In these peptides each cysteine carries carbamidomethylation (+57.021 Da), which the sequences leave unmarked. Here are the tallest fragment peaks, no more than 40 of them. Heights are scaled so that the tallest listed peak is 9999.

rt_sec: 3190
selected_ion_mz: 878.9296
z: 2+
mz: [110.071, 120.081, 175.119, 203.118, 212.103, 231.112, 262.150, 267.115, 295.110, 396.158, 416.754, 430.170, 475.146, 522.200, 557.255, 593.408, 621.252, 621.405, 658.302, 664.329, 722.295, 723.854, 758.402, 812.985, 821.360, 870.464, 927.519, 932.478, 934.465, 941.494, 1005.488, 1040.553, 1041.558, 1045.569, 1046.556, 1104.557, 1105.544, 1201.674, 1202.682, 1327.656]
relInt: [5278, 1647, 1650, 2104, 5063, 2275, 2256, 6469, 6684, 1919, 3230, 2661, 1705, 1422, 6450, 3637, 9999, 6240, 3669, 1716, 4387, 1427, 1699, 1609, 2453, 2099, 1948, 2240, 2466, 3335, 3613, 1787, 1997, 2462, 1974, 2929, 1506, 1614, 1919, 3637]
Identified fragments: y(5) (621.252); y(6) (722.295); y(7) (821.360); y(9) (1005.488); y(10) (1104.557); b(2) (295.110); b(3) (396.158); y(5)-CH4SO (557.255); y(6)-CH4SO (658.302); y(9)-CH4SO (941.494); y(10)-CH4SO (1040.553); b(2)-CH4SO (231.112); b(5)-H2O (522.200); a(2) (267.115); internal PM(ox)DD (475.146); immonium F (120.081); y(10)-CH4SO isotope (1041.558)
Peptide call: M(ox)FTGSIVALVTPM(ox)DDK
Match confidence: 99%
Modified residues: oxidation on M1 and oxidation on M13 | Error: +1.3 ppm | Share of listed intensity explained: 51% | Bond coverage: 7 of 15 | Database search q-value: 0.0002 | Order not fixed by the main ion series: M1-F2, G4-I6, A8-L9, P12-K16

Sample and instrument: Digestion: trypsin. The instrument was Q Exactive, and the fragmentation method was HCD.